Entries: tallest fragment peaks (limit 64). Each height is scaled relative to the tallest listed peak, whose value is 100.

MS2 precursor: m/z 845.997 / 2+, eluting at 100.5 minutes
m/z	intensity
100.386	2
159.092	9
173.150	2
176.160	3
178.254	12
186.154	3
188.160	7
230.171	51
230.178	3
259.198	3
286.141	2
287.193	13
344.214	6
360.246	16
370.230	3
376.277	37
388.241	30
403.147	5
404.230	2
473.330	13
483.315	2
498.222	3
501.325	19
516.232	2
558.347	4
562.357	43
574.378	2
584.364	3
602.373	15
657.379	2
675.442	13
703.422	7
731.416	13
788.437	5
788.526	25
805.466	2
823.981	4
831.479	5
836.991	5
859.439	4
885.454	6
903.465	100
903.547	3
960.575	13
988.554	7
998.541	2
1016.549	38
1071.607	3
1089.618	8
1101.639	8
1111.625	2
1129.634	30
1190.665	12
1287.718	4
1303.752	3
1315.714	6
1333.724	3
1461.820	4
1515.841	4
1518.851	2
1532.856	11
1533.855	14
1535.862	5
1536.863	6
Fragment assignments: 376.277 (y1), 562.357 (y2), 675.442 (y3), 788.526 (y4), 903.547 (y5), 960.575 (y6), 1089.618 (y7), 1190.665 (y8), 1303.752 (y9), 287.193 (b1), 388.241 (b2), 501.325 (b3), 602.373 (b4), 731.416 (b5), 788.437 (b6), 903.465 (b7), 1016.549 (b8), 1129.634 (b9), 1315.714 (b10), 1071.607 (y7-H2O), 370.230 (b2-H2O), 483.315 (b3-H2O), 584.364 (b4-H2O), 885.454 (b7-H2O), 998.541 (b8-H2O), 1111.625 (b9-H2O), 259.198 (a1), 360.246 (a2), 473.330 (a3), 574.378 (a4), 703.422 (a5), 988.554 (a8), 1101.639 (a9), 1287.718 (a10), 836.991 (precursor-H2O 2+), 286.141 (internal GDL), 403.147 (internal TEGD), 159.092 (imm(W)), 230.171 (whole tag)
Top hit: (tmt)-GTITEGDLLWK(tmt)
Estimated probability: 0.99
Matched intensity: 83%; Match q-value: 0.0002; Organism: Desulfitobacterium hafniense; Neutral mass: 1689.979 Da

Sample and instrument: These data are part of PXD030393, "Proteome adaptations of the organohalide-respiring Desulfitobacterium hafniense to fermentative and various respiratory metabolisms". The sample was prepared from Desulfitobacterium hafniense DCB-2. Sample details: strain: DCB-2; material: cells; extract: OFF-Gel peptide fraction; fraction: 02. Protease: trypsin. Fragmentation: HCD; instrument: Orbitrap Fusion Lumos.